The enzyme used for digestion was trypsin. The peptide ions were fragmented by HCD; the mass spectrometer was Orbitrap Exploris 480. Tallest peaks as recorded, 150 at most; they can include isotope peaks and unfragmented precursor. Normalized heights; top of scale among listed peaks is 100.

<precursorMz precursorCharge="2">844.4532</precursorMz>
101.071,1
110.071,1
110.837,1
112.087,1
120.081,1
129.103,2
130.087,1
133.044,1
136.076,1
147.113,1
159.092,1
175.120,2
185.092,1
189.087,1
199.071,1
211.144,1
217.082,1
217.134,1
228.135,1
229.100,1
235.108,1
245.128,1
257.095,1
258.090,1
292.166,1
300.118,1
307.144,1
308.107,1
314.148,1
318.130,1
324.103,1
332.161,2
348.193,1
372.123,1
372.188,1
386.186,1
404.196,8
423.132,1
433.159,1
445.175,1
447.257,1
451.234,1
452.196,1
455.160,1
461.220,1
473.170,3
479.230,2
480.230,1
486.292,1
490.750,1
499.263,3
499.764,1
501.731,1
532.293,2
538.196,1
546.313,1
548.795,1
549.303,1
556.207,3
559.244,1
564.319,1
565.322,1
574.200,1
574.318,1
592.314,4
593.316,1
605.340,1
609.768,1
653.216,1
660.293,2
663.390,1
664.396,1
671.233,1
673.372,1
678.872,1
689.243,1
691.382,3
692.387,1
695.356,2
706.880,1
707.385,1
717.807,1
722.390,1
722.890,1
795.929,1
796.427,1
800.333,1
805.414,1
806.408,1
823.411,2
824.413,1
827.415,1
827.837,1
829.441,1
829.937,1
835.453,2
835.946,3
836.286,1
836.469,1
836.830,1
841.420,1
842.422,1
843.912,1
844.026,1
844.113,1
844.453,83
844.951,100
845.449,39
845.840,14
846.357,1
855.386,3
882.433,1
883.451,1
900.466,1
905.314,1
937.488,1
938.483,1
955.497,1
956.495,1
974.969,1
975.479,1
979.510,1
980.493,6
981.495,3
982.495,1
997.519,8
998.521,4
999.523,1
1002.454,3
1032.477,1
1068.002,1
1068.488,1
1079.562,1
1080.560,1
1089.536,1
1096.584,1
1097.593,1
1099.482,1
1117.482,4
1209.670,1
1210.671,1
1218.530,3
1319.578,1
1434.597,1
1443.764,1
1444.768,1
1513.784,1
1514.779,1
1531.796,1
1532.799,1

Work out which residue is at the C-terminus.
Arginine, symbol R.

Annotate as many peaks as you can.
175.120 [y(1)], 546.313 [y(4)], 900.466 [y(7)], 997.519 [y(8)], 499.263 [y(8)^2], 1096.584 [y(9)], 548.795 [y(9)^2], 1209.670 [y(10)], 605.340 [y(10)^2], 678.872 [y(11)^2], 1443.764 [y(12)], 722.390 [y(12)^2], 795.929 [y(13)^2], 245.128 [b(2)], 332.161 [b(3)], 479.230 [b(4)], 592.314 [b(5)], 691.382 [b(6)], 1513.784 [b(13)], 979.510 [y(8)-H2O], 980.493 [y(8)-NH3], 490.750 [y(8)-NH3^2], 1079.562 [y(9)-NH3], 314.148 [b(3)-H2O], 461.220 [b(4)-H2O], 673.372 [b(6)-H2O], 217.134 [a(2)], 451.234 [a(4)], 564.319 [a(5)], 663.390 [a(6)], 835.453 [p-H2O^2], 835.946 [p-NH3^2], 844.453 [p^2], 348.193 [int. SFL], 447.257 [int. SFLV], 101.071 [immonium Q], 112.087 [immonium R-NH3], 120.081 [immonium F], 480.230 [b(4)+i], 499.764 [y(8)^2+i], 565.322 [a(5)+i], 593.316 [b(5)+i], 664.396 [a(6)+i], 692.387 [b(6)+i], 722.890 [y(12)^2+i], 796.427 [y(13)^2+i], 844.951 [p^2+i], 845.449 [p^2+2i], 981.495 [y(8)-NH3+i], 982.495 [y(8)-NH3+2i], 998.521 [y(8)+i], 999.523 [y(8)+2i], 1080.560 [y(9)-NH3+i], 1097.593 [y(9)+i], 1210.671 [y(10)+i], 1444.768 [y(12)+i], 1514.779 [b(13)+i]

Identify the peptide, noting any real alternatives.
#1 PFSFLVPPQESQRR | 0.99

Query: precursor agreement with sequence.
Computed m/z 844.4494, giving +4.5 ppm error.

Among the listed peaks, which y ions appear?
y1, y4, y7, y8, y9, y10, y11, y12 and y13.

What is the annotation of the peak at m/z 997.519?
m/z 997.519 is identified as y(8), representing the last 8 residues (PPQESQRR), charge 1+.